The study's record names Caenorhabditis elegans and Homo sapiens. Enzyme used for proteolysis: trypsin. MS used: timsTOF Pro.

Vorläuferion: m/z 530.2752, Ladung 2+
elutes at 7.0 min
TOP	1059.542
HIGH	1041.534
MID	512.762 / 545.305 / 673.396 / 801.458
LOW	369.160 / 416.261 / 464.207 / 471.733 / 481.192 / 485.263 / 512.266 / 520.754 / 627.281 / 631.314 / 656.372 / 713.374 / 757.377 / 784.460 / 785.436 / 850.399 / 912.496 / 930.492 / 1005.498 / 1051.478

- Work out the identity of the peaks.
  1059.542 is precursor+, 673.396 is y_5+, 801.458 is y_6+, 545.305 is y_4+, 930.492 is y_7+, 912.496 is y_7-H2O+, 416.261 is y_3+, 656.372 is y_5-NH3+, 757.377 is b_6+

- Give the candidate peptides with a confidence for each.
  EEQKELQR (very strong)

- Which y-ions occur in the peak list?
  y3, y4, y5, y6 and y7.

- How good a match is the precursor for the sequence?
  Taking 530.2751 as the calculated m/z, the error equals +0.2 ppm.

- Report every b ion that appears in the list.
  b6.

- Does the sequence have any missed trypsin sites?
  Number missed: 1, directly after K4.